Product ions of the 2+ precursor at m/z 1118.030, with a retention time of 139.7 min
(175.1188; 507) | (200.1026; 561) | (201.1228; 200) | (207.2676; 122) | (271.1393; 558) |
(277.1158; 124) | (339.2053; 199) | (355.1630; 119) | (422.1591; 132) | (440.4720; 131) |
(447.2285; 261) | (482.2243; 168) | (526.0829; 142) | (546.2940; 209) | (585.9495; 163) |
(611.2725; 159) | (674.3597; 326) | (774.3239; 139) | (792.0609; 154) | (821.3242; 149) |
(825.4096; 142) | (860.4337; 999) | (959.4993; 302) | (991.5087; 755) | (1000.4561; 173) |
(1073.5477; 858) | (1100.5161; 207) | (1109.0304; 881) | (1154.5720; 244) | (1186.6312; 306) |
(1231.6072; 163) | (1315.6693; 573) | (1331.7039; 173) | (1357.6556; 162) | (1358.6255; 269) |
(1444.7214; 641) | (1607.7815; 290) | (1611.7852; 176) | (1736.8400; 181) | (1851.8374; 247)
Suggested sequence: QAALDEYEELNVWQVNASR (confidence 90%)
Chemical formula: C97H147N27O34; Monoisotopic mass: 2234.0604 Da; Cleavages seen: 15 of 18; Order taken from the database: Q1-A2, N16-S18
Peak identities:
| m/z | ion |
|---|---|
| 175.1188 | y1 |
| 200.1026 | b2 |
| 271.1393 | b3 |
| 447.2285 | y4 |
| 482.2243 | b5-NH3 |
| 546.2940 | y5 |
| 611.2725 | b6-NH3 |
| 674.3597 | y6 |
| 774.3239 | b7-NH3 |
| 860.4337 | y7 |
| 959.4993 | y8 |
| 1073.5477 | y9 |
| 1109.0304 | prec-H2O²⁺ |
| 1186.6312 | y10 |
| 1315.6693 | y11 |
| 1358.6255 | b12-NH3 |
| 1444.7214 | y12 |
| 1607.7815 | y13 |
| 1736.8400 | y14 |
| 1851.8374 | y15 |

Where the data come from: Sample source (organism): Homo sapiens. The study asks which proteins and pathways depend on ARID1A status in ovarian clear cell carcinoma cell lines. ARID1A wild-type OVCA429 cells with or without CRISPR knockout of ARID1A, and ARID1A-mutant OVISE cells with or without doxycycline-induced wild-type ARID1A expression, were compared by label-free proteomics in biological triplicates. Conditions of this sample: material: cultured cells; medium: RPMI 1640 with 10% fetal calf serum. The fragmentation method was HCD.